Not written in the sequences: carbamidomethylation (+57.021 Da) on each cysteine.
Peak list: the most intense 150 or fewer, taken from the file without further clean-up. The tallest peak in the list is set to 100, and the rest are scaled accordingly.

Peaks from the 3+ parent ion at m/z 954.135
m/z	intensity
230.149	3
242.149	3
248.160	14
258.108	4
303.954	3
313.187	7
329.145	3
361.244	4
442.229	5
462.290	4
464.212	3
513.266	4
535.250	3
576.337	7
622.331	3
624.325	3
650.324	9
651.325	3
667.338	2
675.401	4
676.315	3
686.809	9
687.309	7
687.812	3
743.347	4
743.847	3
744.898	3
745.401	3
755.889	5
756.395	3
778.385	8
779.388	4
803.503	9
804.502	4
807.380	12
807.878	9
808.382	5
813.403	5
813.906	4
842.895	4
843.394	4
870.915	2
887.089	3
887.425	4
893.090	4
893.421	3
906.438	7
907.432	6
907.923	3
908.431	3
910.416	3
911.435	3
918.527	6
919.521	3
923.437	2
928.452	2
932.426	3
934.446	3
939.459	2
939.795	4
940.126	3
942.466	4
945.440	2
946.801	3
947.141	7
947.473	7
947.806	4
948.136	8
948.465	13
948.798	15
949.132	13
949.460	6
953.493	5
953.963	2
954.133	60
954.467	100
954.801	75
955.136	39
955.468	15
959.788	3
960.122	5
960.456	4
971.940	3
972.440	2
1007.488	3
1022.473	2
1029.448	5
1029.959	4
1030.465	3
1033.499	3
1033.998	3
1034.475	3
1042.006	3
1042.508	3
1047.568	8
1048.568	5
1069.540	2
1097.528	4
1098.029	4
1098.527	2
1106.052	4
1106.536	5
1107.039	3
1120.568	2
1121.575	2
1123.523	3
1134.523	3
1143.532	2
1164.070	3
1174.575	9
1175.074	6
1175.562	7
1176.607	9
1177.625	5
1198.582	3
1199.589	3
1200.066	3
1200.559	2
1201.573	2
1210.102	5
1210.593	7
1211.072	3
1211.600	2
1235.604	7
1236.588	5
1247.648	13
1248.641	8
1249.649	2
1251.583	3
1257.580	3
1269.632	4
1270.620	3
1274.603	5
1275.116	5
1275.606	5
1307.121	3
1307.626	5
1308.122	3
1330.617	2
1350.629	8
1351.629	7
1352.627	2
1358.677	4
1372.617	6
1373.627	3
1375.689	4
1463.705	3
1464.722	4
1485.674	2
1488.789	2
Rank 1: ALQEAHQQTLDDLQAEEDKVNTLTK with a sodium ion in place of a proton (+21.982 Da) (unlocalised) 90%
Measured neutral mass: 2859.383 Da
Fragment ions:
y2-H2O+ 230.149
internal LQ 242.149
y2+ 248.160
internal QE 258.108
b3+ 313.187
internal QEA 329.145
y3+ 361.244
b4+ 442.229
y4+ 462.290
b5+ 513.266
y5+ 576.337
a6+ 622.331
y11++ 624.325
b6+ 650.324
b6+ isotope 651.325
y6+ 675.401
b12++ 686.809
b12++ isotope 687.309
b12++ 2nd isotope 687.812
b13++ 743.347
b13++ isotope 743.847
y13++ 744.898
y13++ isotope 745.401
b7+ 778.385
b7+ isotope 779.388
y7+ 803.503
y7+ isotope 804.502
b14++ 807.380
b14++ isotope 807.878
b14++ 2nd isotope 808.382
b15++ 842.895
b15++ isotope 843.394
y15++ 870.915
b8+ 906.438
y8+ 918.527
parent-H2O+++ 948.136
parent-H2O+++ isotope 948.465
parent-H2O+++ 2nd isotope 948.798
parent-H2O+++ 3rd isotope 949.132
parent+++ 954.133
parent+++ isotope 954.467
parent+++ 2nd isotope 954.801
parent+++ 3rd isotope 955.136
b17++ 971.940
b17++ isotope 972.440
b9+ 1007.488
b18++ 1029.448
y18-NH3++ 1033.499
y18-NH3++ isotope 1033.998
y18++ 1042.006
y18++ isotope 1042.508
y9+ 1047.568
y9+ isotope 1048.568
y19-NH3++ 1097.528
y19-NH3++ isotope 1098.029
y19-NH3++ 2nd isotope 1098.527
y19++ 1106.052
b10+ 1120.568
b10+ isotope 1121.575
b20-NH3++ 1134.523
y20++ 1174.575
y20++ isotope 1175.074
y10+ 1176.607
b21++ 1200.066
b21++ isotope 1200.559
y21++ 1210.102
y11+ 1247.648
y11+ isotope 1248.641
y11+ 2nd isotope 1249.649
b11+ 1257.580
y22++ 1274.603
b23++ 1307.121
b23++ isotope 1307.626
b23++ 2nd isotope 1308.122
y12-NH3+ 1358.677
b12+ 1372.617
b12+ isotope 1373.627
y12+ 1375.689
b13+ 1485.674
y13+ 1488.789

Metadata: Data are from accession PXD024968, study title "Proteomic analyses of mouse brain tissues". The specimen is from Mus musculus. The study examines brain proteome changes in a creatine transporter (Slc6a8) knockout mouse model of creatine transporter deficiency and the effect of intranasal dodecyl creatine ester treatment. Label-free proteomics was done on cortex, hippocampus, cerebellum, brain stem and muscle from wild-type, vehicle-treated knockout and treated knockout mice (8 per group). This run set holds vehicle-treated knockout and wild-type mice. The proteins were cleaved with trypsin. Mass spectrometer Q Exactive HF, fragmentation HCD.